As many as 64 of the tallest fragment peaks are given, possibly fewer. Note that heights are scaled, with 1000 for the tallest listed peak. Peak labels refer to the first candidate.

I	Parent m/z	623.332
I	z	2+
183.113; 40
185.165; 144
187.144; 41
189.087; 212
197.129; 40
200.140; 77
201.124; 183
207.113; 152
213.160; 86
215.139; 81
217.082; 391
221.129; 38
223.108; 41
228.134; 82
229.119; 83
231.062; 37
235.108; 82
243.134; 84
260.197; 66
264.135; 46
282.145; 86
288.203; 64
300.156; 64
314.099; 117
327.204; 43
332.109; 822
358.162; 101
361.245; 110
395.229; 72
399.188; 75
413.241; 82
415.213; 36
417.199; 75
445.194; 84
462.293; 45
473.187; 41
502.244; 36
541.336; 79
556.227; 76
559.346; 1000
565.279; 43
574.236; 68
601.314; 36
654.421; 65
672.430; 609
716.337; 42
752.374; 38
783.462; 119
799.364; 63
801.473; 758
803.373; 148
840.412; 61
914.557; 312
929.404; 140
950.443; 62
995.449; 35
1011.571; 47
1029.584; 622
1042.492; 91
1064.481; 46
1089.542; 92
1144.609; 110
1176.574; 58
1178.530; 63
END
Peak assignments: int TL-28 187.144 | a2 189.087 | int TL-18 197.129 | int DL-28 201.124 | int TL 215.139 | b2 217.082 | int DL 229.119 | int DD 231.062 | int LE 243.134 | y2 260.197 | int PTT-18 282.145 | int PTT 300.156 | b3-18 314.099 | b3 332.109 | int DLE 358.162 | y3 361.245 | int LPTT 413.241 | a4 417.199 | b4 445.194 | y4 462.293 | int DDLE 473.187 | y5-18 541.336 | b5-18 556.227 | y5 559.346 | b5 574.236 | y6-18 654.421 | y6 672.430 | y7-18 783.462 | y7 801.473 | y8 914.557 | y9-18 1011.571 | y9 1029.584 | y10 1144.609
Best candidate: TDDLELPTTLK [99%]
Mods: none
Calculated monoisotopic mass: 1244.6500 Da
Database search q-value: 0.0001
Organism: Saccharomyces cerevisiae
Stretches of unproven order: L10-K11

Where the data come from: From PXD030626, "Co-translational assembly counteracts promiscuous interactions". Sample: Saccharomyces cerevisiae. Sample details: material: affinity pull-down eluate. Digestion of the proteins employed trypsin. Instrument: Orbitrap Fusion Lumos. Note that fragments of known charge are reported as if singly charged.